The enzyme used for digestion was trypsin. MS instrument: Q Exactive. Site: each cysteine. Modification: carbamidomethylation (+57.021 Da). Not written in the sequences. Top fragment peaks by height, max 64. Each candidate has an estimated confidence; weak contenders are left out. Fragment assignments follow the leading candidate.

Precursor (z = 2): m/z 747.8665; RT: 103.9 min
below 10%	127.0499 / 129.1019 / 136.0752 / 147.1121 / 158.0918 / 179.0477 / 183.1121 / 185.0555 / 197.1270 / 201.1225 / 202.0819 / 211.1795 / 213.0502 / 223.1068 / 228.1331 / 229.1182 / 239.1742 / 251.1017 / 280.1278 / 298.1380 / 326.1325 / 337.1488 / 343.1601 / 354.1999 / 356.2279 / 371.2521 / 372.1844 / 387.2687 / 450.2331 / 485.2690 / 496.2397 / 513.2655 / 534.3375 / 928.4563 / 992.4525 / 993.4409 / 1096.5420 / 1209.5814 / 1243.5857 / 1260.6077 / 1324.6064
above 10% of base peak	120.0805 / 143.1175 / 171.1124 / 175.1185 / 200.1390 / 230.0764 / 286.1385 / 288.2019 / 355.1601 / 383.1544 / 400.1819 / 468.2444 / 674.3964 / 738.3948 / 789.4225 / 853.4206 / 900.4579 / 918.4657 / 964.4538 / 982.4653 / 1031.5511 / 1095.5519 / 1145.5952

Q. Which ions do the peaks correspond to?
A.
- 918.4657: y8-CH4SO
- 982.4653: y8
- 143.1175: a2
- 674.3964: y6-CH4SO
- 789.4225: y7-CH4SO
- 853.4206: y7
- 738.3948: y6
- 171.1124: b2
- 230.0764: int(DN)
- 175.1185: y1
- 1031.5511: y9-CH4SO
- 120.0805: F immonium
- 383.1544: b4-NH3
- 286.1385: b3
- 288.2019: y2
- 400.1819: b4
- 1095.5519: y9
- 964.4538: y8-H2O
- 1145.5952: y10-CH4SO
- 200.1390: int(NI-CO)
- 534.3375: y4
- 343.1601: int(LDN)
- 496.2397: b5-NH3
- 513.2655: b5
- 485.2690: a5
- 202.0819: int(DN-CO)
- 1209.5814: y10
- 387.2687: y3
- 228.1331: int(NI)
- 1324.6064: y11
- 158.0918: y1-NH3
- 201.1225: int(LD-CO)
- 372.1844: a4
- 229.1182: int(LD)

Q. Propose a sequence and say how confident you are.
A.
#1 GLDNIEDGM[Oxidation]FVLR (very high, 99%)

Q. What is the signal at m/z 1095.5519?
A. m/z 1095.5519 = y9; the last 9 residues (IEDGMFVLR), charge 1+.

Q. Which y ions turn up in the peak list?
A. y1, y2, y3, y4, y6, y7, y8, y9, y10 and y11.

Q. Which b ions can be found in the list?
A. b2, b3, b4 and b5.

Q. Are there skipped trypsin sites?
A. No, none.